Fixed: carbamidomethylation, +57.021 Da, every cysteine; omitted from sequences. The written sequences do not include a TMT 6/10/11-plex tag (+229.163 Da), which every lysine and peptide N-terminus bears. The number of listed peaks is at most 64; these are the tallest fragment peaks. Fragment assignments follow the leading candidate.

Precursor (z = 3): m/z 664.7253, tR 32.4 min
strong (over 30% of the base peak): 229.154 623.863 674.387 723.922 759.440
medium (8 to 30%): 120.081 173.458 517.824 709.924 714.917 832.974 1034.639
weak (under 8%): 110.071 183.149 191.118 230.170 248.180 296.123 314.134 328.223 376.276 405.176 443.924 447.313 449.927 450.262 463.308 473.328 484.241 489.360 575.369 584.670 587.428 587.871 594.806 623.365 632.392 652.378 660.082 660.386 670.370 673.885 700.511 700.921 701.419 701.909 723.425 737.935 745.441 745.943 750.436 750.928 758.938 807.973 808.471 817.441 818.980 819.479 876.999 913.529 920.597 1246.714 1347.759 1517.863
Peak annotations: [(229.154, "y2"), (328.223, "y3"), (587.428, "b1"), (700.511, "b2"), (920.597, "b4"), (1034.639, "b5"), (517.824, "b5^2+"), (1246.714, "b7"), (623.863, "b7^2+"), (1347.759, "b8"), (674.387, "b8^2+"), (723.922, "b9^2+"), (1517.863, "b10"), (759.440, "b10^2+"), (832.974, "b11^2+"), (714.917, "b9-H2O^2+"), (750.436, "b10-H2O^2+"), (750.928, "b10-NH3^2+"), (296.123, "PDT-H2O internal"), (314.134, "PDT internal"), (484.241, "PDTVA internal"), (120.081, "imm. F"), (230.170, "cleaved tag")]
Best candidate: KIGYNPDTVAFVPI
Assignment confidence: 99%
Alternatives: none close
Mods: only the fixed ones | Chemical formula: C89[13C]8H152N18[15N]2O24 | Calculated mass: 1991.1497 Da | Precursor error: +2.2 ppm | Backbone bonds with an ion: 10 of 13 | Precursor neutral mass: 1991.154 Da | Termini: one end was not made by the enzyme

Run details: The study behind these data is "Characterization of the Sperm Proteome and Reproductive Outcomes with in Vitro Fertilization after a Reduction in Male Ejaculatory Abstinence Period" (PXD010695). Sample organism: Homo sapiens. Sample details: material: sperm from semen; clinical group: normal. Cleavage enzyme: trypsin. Instrument: Orbitrap Fusion, HCD.